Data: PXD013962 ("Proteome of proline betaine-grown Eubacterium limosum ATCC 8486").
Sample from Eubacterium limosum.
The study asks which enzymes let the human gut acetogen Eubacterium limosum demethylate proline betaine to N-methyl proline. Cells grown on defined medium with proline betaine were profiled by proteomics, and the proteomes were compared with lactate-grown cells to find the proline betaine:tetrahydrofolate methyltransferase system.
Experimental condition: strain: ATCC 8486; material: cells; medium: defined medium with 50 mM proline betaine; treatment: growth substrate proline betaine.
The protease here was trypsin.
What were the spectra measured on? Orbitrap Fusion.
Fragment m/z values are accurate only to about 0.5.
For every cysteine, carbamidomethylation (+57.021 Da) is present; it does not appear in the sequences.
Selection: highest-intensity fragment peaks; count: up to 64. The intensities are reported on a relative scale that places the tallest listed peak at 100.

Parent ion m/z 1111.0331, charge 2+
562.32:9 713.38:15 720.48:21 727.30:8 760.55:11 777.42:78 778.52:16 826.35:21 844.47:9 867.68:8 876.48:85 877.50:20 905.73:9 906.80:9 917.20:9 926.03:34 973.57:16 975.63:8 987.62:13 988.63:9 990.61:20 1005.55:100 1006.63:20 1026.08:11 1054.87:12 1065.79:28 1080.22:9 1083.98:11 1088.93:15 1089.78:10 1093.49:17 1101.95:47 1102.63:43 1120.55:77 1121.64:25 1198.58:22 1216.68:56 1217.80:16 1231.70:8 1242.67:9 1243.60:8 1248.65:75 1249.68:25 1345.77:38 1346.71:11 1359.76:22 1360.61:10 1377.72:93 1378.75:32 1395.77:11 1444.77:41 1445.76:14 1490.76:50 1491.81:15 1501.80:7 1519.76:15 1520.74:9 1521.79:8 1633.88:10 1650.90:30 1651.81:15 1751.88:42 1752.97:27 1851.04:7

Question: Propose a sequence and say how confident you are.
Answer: LGAEVTCIEKDEVGGTCLNR, 0.99

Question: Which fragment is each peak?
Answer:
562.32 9 y4
713.38 15 b7-H2O
720.48 21 y6
727.30 8 ?
760.55 11 ?
777.42 78 y7
778.52 16 y7 iso1
826.35 21 b8-H2O or y14^2+
844.47 9 b8
867.68 8 y15-H2O^2+
876.48 85 y8
877.50 20 y8 iso1
905.73 9 ?
906.80 9 ?
917.20 9 y16-H2O^2+
926.03 34 y16^2+
973.57 16 b9
975.63 8 ?
987.62 13 y9-H2O
988.63 9 y9-H2O iso1
990.61 20 y17^2+
1005.55 100 y9
1006.63 20 y9 iso1
1026.08 11 y18^2+
1054.87 12 ?
1065.79 28 ?
1080.22 9 ?
1083.98 11 ?
1088.93 15 ?
1089.78 10 ?
1093.49 17 ?
1101.95 47 precursor-H2O^2+
1102.63 43 ?
1120.55 77 y10
1121.64 25 y10 iso1
1198.58 22 b11-H2O
1216.68 56 b11
1217.80 16 b11 iso1
1231.70 8 y11-NH3
1242.67 9 ?
1243.60 8 ?
1248.65 75 y11
1249.68 25 y11 iso1
1345.77 38 b12
1346.71 11 b12 iso1
1359.76 22 y12-H2O
1360.61 10 y12-H2O iso1
1377.72 93 y12
1378.75 32 y12 iso1
1395.77 11 ?
1444.77 41 b13
1445.76 14 b13 iso1
1490.76 50 y13
1491.81 15 y13 iso1
1501.80 7 b14
1519.76 15 ?
1520.74 9 ?
1521.79 8 ?
1633.88 10 y14-NH3
1650.90 30 y14
1651.81 15 y14 iso1
1751.88 42 y15
1752.97 27 y15 iso1
1851.04 7 y16

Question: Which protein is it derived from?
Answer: Dihydrolipoyl dehydrogenase (lpd, A0A6N2YYR4), residues 22 to 41; number of other genes with the same peptide: 1.

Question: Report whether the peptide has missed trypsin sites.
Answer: 1 skipped, after K10.

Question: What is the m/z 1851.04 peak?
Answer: At m/z 1851.04: y16, corresponding to the last 16 residues (VTCIEKDEVGGTCLNR), charge 1+.

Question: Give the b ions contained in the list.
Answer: b8, b9, b11, b12, b13 and b14.